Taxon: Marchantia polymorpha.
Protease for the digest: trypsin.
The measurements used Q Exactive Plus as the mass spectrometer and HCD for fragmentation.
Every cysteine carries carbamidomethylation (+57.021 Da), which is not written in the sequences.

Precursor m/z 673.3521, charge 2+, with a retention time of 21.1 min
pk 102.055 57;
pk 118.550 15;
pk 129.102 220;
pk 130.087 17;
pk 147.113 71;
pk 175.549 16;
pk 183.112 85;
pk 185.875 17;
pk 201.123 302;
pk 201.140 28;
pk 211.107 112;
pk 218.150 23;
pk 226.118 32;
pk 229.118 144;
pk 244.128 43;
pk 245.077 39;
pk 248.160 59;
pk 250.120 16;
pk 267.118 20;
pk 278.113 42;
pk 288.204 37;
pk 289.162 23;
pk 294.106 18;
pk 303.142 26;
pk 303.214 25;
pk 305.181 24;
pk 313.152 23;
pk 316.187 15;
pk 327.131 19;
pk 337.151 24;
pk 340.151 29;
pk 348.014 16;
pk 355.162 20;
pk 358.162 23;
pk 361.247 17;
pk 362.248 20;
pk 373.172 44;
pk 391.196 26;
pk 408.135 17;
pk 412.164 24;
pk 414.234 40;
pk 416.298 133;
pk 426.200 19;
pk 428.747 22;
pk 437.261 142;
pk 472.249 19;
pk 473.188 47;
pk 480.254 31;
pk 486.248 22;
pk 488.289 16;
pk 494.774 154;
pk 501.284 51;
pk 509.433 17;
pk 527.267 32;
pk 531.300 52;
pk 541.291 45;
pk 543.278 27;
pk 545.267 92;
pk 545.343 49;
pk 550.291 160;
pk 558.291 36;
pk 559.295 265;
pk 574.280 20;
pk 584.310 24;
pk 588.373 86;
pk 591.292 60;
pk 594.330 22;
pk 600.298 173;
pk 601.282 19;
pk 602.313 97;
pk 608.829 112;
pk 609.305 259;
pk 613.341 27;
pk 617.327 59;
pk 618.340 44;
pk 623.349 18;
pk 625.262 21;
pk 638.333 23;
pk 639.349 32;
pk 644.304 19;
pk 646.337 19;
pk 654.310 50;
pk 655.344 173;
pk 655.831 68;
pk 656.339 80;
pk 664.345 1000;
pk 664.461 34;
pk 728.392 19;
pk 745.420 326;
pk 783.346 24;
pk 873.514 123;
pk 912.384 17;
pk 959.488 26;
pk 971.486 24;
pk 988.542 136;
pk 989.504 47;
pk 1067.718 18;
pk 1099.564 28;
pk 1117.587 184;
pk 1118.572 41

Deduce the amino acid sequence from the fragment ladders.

Precursor neutral mass is 1344.690 Da (m/z 673.3521, charge state 2+).

y series (read from the C-terminus; start 19.018, water plus a proton):
y1 147.113: +128.095 = K
y2 303.214: +156.101 = R
y3 416.298: +113.084 = L/I
y4 545.343: +129.045 = E
y6 745.420: +200.077 = possibly A + E (order not shown)
y7 873.514: +128.094 = K
y8 988.542: +115.028 = D
y9 1117.587: +129.045 = E
Gap between the last y ion and the whole peptide (MH+): 228.11 = possibly D + L/I, or E + V, or M + P (order not shown)

b series, N-terminal end first, starting from the mass of a proton (1.007):
b2 229.118: +228.111 = possibly D + L/I, or E + V, or M + P (order not shown)
b3 358.162: +129.044 = E
b4 473.188: +115.026 = D
b5 601.282: +128.094 = K

Together the steps give <228.111>EDK<200.077>ELRK, with each open stretch written as its mass. I and L are not distinguished.

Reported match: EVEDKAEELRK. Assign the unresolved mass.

228.111 Da is EV, whose residues add up to 228.111.
200.077 Da is AE, whose residues add up to 200.080.
Peptide mass: 1344.689 Da (calculated).

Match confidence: 99%
Explained peaks: 102.06 = a1+, 129.10 = y1-H2O+, 130.09 = y1-NH3+, 147.11 = y1+, 201.12 = a2+, 211.11 = b2-H2O+, 229.12 = b2+, 244.13 = int. DK, 245.08 = int. ED, 303.21 = y2+, 340.15 = b3-H2O+, 355.16 = int. EDK-H2O, 358.16 = b3+, 373.17 = int. EDK, 416.30 = y3+, 428.75 = y7-NH3++, 437.26 = y7++, 473.19 = b4+, 494.77 = y8++, 545.34 = y4+, 550.29 = y9-H2O++, 559.30 = y9++, 591.29 = b10-H2O++, 600.30 = b10++, 601.28 = b5+, 608.83 = y10++, 654.31 = b6-H2O+, 664.35 = precursor-H2O++, 728.39 = y6-NH3+, 745.42 = y6+, 783.35 = b7-H2O+, 873.51 = y7+, 988.54 = y8+, 1099.56 = y9-H2O+, 1117.59 = y9+